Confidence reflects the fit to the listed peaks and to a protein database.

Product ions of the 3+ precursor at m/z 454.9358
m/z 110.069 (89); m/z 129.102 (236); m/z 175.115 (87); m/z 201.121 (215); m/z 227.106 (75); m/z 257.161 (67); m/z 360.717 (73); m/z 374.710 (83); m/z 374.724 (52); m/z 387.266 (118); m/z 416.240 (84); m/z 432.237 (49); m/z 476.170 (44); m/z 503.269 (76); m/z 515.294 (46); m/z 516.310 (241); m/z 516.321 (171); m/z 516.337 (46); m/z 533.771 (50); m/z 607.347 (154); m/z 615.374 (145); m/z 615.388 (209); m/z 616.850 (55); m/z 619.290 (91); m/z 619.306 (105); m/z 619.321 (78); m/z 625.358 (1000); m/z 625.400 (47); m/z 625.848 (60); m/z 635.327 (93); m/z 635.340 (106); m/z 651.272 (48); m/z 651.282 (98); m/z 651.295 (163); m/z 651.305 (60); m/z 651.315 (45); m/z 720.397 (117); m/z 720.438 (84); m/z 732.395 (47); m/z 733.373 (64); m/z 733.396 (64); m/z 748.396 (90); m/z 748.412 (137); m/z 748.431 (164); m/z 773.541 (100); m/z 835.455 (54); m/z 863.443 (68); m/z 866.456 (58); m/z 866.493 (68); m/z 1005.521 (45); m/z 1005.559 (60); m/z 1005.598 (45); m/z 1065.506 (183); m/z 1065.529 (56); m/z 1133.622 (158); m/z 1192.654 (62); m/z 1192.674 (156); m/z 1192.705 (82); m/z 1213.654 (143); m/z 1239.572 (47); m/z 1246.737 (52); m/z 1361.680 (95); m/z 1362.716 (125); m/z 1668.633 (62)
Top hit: IGAVRGGHVEIVR 0.99
Molecular formula: C59H103N21O16; Intensity explained: 34%; Backbone bonds with an ion: 7 of 12; Source protein: Kinase D-interacting substrate of 220 kDa (KIDINS220, Q9ULH0); Protein positions: 274-286; Precursor neutral mass: 1361.786 Da; Order not fixed by the main ion series: A3-R5, G6-H8, I11-V12
Assigned peaks:
m/z 110.069 (89) = imm. H; m/z 129.102 (236) = ?; m/z 175.115 (87) = y_1; m/z 201.121 (215) = ?; m/z 227.106 (75) = ?; m/z 257.161 (67) = y_2-NH3; m/z 360.717 (73) = ?; m/z 374.710 (83) = b_8²⁺; m/z 374.724 (52) = ?; m/z 387.266 (118) = y_3; m/z 416.240 (84) = ?; m/z 432.237 (49) = ?; m/z 476.170 (44) = ?; m/z 503.269 (76) = y_9-NH3²⁺; m/z 515.294 (46) = ?; m/z 516.310 (241) = y_4; m/z 516.321 (171) = ?; m/z 516.337 (46) = ?; m/z 533.771 (50) = ?; m/z 607.347 (154) = ?; m/z 615.374 (145) = ?; m/z 615.388 (209) = y_5; m/z 616.850 (55) = y_12-NH3²⁺; m/z 619.290 (91) = ?; m/z 619.306 (105) = ?; m/z 619.321 (78) = ?; m/z 625.358 (1000) = y_12²⁺; m/z 625.400 (47) = ?; m/z 625.848 (60) = ?; m/z 635.327 (93) = ?; m/z 635.340 (106) = ?; m/z 651.272 (48) = ?; m/z 651.282 (98) = ?; m/z 651.295 (163) = ?; m/z 651.305 (60) = ?; m/z 651.315 (45) = ?; m/z 720.397 (117) = ?; m/z 720.438 (84) = ?; m/z 732.395 (47) = ?; m/z 733.373 (64) = ?; m/z 733.396 (64) = ?; m/z 748.396 (90) = ?; m/z 748.412 (137) = b_8; m/z 748.431 (164) = ?; m/z 773.541 (100) = ?; m/z 835.455 (54) = ?; m/z 863.443 (68) = ?; m/z 866.456 (58) = ?; m/z 866.493 (68) = y_8; m/z 1005.521 (45) = ?; m/z 1005.559 (60) = y_9-NH3; m/z 1005.598 (45) = ?; m/z 1065.506 (183) = ?; m/z 1065.529 (56) = ?; m/z 1133.622 (158) = ?; m/z 1192.654 (62) = ?; m/z 1192.674 (156) = ?; m/z 1192.705 (82) = y_11; m/z 1213.654 (143) = ?; m/z 1239.572 (47) = ?; m/z 1246.737 (52) = ?; m/z 1361.680 (95) = ?; m/z 1362.716 (125) = ?; m/z 1668.633 (62) = ?

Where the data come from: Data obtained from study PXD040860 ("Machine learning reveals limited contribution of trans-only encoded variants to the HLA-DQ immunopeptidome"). The sample was sourced from Homo sapiens. Recorded for this sample: run type: fraction series; strain: IHW09043; material: HLA-homozygous B lymphoblastoid cells; medium: RPMI with 15% fetal bovine serum and sodium pyruvate; extract: HLA-DQ-bound peptides (SPVL3 antibody affinity eluate); fraction: RP-HPLC fraction 17. No digest: the peptides were measured without adding a protease. Acquisition was done on TripleTOF 5600.